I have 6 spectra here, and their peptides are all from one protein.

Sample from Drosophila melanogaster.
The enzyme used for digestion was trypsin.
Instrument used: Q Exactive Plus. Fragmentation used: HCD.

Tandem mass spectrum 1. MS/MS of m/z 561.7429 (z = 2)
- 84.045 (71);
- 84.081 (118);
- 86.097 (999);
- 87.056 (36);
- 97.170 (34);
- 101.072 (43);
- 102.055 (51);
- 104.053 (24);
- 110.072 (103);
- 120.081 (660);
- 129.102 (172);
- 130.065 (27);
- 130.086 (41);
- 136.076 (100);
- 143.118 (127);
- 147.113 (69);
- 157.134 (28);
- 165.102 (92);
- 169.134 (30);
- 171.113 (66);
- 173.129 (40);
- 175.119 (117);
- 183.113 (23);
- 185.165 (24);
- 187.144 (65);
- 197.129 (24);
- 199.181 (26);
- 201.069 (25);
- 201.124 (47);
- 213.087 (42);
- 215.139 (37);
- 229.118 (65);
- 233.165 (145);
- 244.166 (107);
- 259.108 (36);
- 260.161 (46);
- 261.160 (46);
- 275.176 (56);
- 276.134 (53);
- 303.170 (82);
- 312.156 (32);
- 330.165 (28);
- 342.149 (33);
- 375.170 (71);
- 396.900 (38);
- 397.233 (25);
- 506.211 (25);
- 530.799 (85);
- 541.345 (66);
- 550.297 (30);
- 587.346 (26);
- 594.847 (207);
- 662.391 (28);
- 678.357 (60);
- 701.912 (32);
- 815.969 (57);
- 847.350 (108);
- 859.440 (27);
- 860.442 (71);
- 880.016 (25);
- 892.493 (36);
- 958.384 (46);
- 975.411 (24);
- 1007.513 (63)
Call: FQC[+125.0477]LMC[+125.0477]K (confidence 0.99)
Interpreted peaks:
immonium L/I: 86.097
immonium F: 120.081
y1-H2O: 129.102
immonium K-NH3: 84.081
y5: 847.350
y2: 375.170
immonium Q-NH3: 84.045
y1: 147.113
b2: 276.134
y6-NH3: 958.384
immonium Q: 101.072
y1-NH3: 130.086
b2-NH3: 259.108
int C[+125.0477]L: 342.149
y3: 506.211
immonium M: 104.053
y6: 975.411

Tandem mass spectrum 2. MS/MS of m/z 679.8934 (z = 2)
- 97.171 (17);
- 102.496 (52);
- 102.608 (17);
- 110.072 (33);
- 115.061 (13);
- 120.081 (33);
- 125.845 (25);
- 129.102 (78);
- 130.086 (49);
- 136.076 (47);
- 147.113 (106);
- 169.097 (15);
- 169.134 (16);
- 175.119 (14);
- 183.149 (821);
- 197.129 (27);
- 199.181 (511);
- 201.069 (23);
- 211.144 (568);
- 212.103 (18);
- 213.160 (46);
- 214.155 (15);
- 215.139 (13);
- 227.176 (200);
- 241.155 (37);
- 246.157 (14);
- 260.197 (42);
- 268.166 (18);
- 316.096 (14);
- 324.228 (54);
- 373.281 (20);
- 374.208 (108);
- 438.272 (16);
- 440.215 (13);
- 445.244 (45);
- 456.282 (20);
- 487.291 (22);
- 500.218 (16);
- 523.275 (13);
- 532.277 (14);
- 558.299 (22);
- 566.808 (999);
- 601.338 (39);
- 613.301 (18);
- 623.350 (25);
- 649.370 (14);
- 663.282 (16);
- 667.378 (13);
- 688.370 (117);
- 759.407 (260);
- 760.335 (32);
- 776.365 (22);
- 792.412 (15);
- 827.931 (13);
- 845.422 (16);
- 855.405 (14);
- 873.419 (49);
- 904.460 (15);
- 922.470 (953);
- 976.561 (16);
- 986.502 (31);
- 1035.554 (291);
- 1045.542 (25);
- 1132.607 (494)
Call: LLPLYASC[+125.0477]LLK (confidence 0.99)
Interpreted peaks:
y9²⁺: 566.808
y7: 922.470
int LP-CO: 183.149
int LP: 211.144
a2: 199.181
y9: 1132.607
y8: 1035.554
y6: 759.407
b2: 227.176
y5: 688.370
int PLY: 374.208
y1: 147.113
y1-H2O: 129.102
b3: 324.228
y1-NH3: 130.086
immonium Y: 136.076
int PLYA: 445.244
y2: 260.197
y4: 601.338
int PLYASC[+125.0477]: 760.335
b8: 986.502
y10²⁺: 623.350
int LPLY: 487.291
y9-NH3²⁺: 558.299
y3: 373.281
int ASC[+125.0477]L: 500.218
y7-H2O: 904.460
int SC[+125.0477]: 316.096
int PLYAS: 532.277

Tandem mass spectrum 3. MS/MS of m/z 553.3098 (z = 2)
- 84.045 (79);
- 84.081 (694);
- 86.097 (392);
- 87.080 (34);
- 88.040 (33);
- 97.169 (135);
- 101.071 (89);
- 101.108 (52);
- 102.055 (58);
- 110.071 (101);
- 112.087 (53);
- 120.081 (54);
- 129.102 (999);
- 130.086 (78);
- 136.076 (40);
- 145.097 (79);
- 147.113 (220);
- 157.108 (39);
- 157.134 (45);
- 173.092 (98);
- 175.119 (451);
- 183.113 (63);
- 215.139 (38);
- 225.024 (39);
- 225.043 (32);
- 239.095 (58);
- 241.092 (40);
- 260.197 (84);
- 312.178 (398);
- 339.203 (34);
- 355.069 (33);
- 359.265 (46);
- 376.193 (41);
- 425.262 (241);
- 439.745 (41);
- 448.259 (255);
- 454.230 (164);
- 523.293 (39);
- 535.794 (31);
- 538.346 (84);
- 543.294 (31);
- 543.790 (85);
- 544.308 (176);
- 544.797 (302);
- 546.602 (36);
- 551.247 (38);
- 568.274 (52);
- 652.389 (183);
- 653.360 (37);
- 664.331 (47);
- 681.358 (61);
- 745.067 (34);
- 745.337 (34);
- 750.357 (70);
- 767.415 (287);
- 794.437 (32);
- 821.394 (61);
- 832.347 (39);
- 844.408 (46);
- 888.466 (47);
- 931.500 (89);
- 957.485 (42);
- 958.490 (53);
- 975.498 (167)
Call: [-17.0265]-QVKDNLIHR (confidence 0.99)
Interpreted peaks:
immonium K-NH3: 84.081
y1: 175.119
y2: 312.178
immonium L/I: 86.097
precursor-NH3²⁺: 544.797
y6: 767.415
y7²⁺: 448.259
y3: 425.262
y5: 652.389
precursor-H2O²⁺: 544.308
b4: 454.230
immonium H: 110.071
b8: 931.500
immonium Q: 101.071
y4: 538.346
a1: 84.045
a2: 183.113
b6: 681.358
immonium R-NH3: 112.087
immonium K: 101.108
b5: 568.274
b6-NH3: 664.331
y7-NH3²⁺: 439.745
y1-H2O: 157.108
b5-NH3: 551.247
a6: 653.360
b3: 339.203
immonium D: 88.040
b7: 794.437
Likely interfering peptide: KSADVEDVIK (2+), giving y1 147.113, y2 260.197, y3 359.265, b7 745.337, b8 844.408, y8 888.466, b9 957.485, y9 975.498

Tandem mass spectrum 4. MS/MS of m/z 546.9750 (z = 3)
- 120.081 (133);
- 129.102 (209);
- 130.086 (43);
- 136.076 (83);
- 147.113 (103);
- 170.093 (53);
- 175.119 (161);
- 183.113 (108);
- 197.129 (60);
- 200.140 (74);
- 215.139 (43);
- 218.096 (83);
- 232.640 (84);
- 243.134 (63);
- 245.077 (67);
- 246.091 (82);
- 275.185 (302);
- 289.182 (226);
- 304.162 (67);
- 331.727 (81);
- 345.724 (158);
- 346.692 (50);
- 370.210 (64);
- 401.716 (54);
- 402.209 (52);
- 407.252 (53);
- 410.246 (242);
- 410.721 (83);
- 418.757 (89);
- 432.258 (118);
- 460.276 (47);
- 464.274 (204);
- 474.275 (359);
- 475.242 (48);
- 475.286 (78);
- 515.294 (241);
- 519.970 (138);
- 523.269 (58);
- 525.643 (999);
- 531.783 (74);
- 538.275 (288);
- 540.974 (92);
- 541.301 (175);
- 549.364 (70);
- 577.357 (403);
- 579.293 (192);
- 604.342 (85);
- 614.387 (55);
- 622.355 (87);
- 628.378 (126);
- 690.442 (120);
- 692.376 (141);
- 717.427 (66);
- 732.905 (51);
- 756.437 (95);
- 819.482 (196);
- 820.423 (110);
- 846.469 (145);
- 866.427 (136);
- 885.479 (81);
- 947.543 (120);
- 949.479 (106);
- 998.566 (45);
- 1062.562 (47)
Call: RIHGILEQIM[+15.9949]KER (confidence 0.99)
Interpreted peaks:
precursor-CH4SO³⁺: 525.643
b5: 577.357
b8²⁺: 474.275
b7²⁺: 410.246
y4-CH4SO: 515.294
b5²⁺: 289.182
b4: 464.274
b7: 819.482
y4: 579.293
precursor-NH3³⁺: 541.301
y1: 175.119
b6²⁺: 345.724
y5: 692.376
y5-CH4SO: 628.378
b6: 690.442
b8: 947.543
y3: 432.258
y7: 949.479
y6-CH4SO: 756.437
precursor-H2O³⁺: 540.974
b4²⁺: 232.640
y6²⁺: 410.721
y7-CH4SO: 885.479
y8²⁺: 531.783
a5: 549.364
y2: 304.162
int LE: 243.134
y8-NH3²⁺: 523.269
y6-H2O²⁺: 401.716
b3: 407.252
y6-NH3²⁺: 402.209
b12²⁺: 732.905
y5²⁺: 346.692
y7²⁺: 475.242
y8: 1062.562
y8-CH4SO: 998.566
int LE-CO: 215.139

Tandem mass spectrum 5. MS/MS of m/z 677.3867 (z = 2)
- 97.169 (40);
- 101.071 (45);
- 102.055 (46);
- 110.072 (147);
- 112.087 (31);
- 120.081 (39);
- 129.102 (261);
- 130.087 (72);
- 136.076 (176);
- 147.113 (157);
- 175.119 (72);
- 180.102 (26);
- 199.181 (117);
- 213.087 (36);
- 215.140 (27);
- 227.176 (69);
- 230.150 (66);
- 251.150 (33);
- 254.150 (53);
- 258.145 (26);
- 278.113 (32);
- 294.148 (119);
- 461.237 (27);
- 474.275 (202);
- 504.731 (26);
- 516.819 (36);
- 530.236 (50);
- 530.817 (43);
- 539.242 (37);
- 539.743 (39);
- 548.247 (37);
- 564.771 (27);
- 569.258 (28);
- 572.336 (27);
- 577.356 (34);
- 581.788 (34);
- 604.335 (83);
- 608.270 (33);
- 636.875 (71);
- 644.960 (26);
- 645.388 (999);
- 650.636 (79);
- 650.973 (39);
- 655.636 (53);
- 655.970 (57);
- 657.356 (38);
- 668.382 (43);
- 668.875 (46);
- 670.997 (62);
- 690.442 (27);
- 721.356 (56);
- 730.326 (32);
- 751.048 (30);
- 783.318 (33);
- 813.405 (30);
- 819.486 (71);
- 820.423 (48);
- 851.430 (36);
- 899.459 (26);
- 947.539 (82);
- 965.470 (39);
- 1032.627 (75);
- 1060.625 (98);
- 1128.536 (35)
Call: RIHGILEQIM[+15.9949]K (confidence 0.98)
Interpreted peaks:
precursor-CH4SO²⁺: 645.388
y1-H2O: 129.102
b8²⁺: 474.275
y1: 147.113
immonium H: 110.072
y2: 294.148
b9: 1060.625
b10²⁺: 604.335
b8: 947.539
a9: 1032.627
y1-NH3: 130.087
b7: 819.486
y2-CH4SO: 230.150
precursor-NH3²⁺: 668.875
immonium E: 102.055
immonium Q: 101.071
b9²⁺: 530.817
precursor-H2O²⁺: 668.382
b5: 577.356
immonium R-NH3: 112.087
b6: 690.442

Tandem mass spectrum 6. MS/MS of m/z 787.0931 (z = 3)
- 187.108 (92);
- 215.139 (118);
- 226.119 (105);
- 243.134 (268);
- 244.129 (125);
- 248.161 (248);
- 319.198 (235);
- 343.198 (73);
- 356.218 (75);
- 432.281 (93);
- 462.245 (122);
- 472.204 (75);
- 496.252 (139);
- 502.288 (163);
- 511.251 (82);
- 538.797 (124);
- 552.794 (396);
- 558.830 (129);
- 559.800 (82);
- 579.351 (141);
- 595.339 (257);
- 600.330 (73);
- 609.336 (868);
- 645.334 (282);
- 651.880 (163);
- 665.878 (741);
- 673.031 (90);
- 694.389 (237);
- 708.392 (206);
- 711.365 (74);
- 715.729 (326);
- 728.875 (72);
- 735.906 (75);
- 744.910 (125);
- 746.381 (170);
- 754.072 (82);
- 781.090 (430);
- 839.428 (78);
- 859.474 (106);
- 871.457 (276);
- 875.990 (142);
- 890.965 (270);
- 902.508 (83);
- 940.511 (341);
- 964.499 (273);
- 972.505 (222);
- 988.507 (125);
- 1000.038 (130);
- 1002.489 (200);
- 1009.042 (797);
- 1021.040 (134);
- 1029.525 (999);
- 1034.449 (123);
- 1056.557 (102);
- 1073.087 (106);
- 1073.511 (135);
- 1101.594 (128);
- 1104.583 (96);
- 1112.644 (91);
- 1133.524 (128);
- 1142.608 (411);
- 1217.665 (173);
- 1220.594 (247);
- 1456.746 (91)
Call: VDKHERPELLLGTYEFLATK (confidence 0.99)
Interpreted peaks:
y9: 1029.525
b10²⁺: 609.336
y17²⁺: 1009.042
b11²⁺: 665.878
precursor-H2O³⁺: 781.090
y10: 1142.608
b9²⁺: 552.794
y16²⁺: 940.511
y18³⁺: 715.729
y7: 871.457
b16²⁺: 964.499
b15²⁺: 890.965
int EL: 243.134
y2: 248.161
b12²⁺: 694.389
y3: 319.198
y8: 972.505
y6: 708.392
b10: 1217.665
y15²⁺: 875.990
y5: 579.351
b8²⁺: 496.252
b17²⁺: 1021.040
y17-H2O²⁺: 1000.038
int DK: 244.129
b13²⁺: 744.910
b4-H2O: 462.245
int EL-CO: 215.139
y18²⁺: 1073.087
b18²⁺: 1056.557
b9: 1104.583
y4: 432.281
a2: 187.108
y17³⁺: 673.031
y19³⁺: 754.072
b13-H2O²⁺: 735.906
int ELL: 356.218
b3: 343.198
b10-H2O²⁺: 600.330

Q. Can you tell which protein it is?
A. Secretory 24CD, isoform C (Sec24CD, M9PC99).

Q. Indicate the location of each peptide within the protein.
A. FQCLMCK (545-551), VDKHERPELLLGTYEFLATK (571-590), QVKDNLIHR (966-974), LLPLYASCLLK (1003-1013), RIHGILEQIMK (1130-1140), RIHGILEQIMKER (1130-1142).

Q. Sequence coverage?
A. Coverage = 60/1231 residues = 5%.